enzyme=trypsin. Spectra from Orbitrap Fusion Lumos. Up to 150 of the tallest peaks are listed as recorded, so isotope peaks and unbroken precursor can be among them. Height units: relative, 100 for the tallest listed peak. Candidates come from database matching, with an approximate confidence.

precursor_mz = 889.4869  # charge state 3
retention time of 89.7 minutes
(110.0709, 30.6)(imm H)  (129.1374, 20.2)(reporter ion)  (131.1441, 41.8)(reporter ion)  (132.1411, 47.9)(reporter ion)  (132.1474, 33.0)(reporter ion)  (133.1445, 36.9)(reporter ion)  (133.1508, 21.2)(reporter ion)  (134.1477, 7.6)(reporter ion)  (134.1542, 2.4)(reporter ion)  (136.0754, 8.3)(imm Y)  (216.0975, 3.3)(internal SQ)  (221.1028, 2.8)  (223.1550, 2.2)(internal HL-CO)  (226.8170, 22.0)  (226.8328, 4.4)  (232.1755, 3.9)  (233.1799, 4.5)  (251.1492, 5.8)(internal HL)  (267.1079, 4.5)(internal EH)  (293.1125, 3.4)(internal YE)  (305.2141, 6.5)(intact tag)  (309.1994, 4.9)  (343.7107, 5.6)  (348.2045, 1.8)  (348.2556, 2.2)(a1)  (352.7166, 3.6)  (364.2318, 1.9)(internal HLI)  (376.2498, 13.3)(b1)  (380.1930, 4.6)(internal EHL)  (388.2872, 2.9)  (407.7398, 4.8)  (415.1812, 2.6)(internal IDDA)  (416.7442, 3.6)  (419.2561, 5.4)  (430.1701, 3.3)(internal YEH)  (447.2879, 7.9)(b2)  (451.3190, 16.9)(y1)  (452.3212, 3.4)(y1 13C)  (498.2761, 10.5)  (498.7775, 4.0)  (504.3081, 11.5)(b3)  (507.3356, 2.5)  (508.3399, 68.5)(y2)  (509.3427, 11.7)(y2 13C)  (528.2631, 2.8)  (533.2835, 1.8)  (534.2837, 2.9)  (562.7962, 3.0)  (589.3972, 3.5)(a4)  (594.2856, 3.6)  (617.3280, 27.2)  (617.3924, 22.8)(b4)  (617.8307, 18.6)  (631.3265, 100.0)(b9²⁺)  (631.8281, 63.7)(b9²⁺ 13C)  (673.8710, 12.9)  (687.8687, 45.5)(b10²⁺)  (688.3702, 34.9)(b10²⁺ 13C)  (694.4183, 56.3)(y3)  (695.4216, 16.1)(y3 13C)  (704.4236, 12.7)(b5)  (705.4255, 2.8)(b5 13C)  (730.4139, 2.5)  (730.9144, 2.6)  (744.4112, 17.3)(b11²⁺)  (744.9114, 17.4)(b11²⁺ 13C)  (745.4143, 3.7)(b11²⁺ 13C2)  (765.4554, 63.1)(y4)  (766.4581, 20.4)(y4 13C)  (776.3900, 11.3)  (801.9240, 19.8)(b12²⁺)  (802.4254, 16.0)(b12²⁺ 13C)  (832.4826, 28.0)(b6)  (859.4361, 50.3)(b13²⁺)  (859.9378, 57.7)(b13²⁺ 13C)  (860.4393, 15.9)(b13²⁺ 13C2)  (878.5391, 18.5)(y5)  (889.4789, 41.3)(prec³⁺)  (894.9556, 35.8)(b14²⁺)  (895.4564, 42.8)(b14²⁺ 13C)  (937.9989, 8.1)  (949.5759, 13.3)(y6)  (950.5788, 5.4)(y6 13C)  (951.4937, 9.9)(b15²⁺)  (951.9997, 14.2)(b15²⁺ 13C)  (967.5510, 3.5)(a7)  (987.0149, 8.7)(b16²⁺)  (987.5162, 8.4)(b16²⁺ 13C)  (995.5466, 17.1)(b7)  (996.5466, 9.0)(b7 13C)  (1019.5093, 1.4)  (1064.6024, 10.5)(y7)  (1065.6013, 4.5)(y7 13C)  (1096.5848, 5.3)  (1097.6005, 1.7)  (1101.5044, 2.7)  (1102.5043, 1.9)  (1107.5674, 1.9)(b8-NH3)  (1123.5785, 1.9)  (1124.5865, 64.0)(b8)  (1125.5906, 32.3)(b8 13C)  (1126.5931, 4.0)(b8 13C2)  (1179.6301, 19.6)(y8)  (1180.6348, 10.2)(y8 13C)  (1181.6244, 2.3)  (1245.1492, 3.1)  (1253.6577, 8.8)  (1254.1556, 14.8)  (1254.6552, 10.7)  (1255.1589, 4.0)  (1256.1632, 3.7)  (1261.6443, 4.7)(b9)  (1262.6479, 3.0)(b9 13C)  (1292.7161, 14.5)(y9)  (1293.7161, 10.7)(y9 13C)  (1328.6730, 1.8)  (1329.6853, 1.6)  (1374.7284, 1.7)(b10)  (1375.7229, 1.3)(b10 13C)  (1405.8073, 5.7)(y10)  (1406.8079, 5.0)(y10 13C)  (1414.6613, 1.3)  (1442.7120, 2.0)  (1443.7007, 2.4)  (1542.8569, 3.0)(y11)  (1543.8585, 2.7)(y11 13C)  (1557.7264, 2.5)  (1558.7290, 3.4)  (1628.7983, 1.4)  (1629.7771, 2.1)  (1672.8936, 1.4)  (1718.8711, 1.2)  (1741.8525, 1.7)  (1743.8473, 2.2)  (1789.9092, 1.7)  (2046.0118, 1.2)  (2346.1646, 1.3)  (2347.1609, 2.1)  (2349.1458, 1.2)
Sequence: (tmtpro)-AAGLSQYEHLIDDAIAWGK(tmtpro)
Confidence in the match: 0.99
Close rivals: n/a
Mods: a TMTpro tag on the N-terminus and a TMTpro tag on K19
Monoisotopic mass: 2665.4361 Da
Mass error: +1.0 ppm
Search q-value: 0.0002
Stretches of unproven order: none